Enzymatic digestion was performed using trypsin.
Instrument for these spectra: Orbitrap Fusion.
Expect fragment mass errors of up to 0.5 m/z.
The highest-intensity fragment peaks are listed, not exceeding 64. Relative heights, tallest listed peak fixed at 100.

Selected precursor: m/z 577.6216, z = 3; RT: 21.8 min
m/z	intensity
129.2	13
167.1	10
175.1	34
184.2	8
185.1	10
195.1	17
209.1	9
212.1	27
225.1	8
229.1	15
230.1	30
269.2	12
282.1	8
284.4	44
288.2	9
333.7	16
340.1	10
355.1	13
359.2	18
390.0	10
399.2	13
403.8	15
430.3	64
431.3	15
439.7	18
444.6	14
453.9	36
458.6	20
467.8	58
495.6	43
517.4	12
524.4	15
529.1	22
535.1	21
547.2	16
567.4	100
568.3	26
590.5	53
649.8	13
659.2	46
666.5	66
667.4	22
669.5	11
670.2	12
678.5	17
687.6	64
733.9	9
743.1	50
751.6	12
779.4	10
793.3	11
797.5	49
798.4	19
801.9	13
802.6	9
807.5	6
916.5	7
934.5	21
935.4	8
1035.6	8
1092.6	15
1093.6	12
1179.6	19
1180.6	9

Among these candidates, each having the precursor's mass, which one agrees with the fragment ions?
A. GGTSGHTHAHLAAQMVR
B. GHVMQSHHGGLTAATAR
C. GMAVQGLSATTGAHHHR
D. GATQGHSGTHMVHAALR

Final answer: D, GATQGHSGTHMVHAALR. Matches among the b and y ions: 4 for A, 5 for B, 5 for C and 23 for D.

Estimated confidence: 99%
Labelled peaks: 567.4: y5, 666.5: y6, 430.3: y4, 687.6: y13++, 467.8: y8++ or b10++, 590.5: y11++, 797.5: y7, 659.2: y12++, 284.4: y5++, 175.1: y1, 230.1: b3, 212.1: b3-H2O, 568.3: y5 13C, 667.4: y6 13C, 934.5: b10 or y8, 798.4: y7 13C, 1179.6: y11, 359.2: y3, 439.7: y12+++, 333.7: y6++, 547.2: y10++, 431.3: y4 13C, 1092.6: y10, 524.4: b11-H2O++ or a6, 801.9: y15++, 129.2: b2, 399.2: b9++ or y7++, 1093.6: y10 13C, 751.6: y14++, 288.2: y2, 1180.6: y11 13C, 1035.6: y9, 916.5: b10-H2O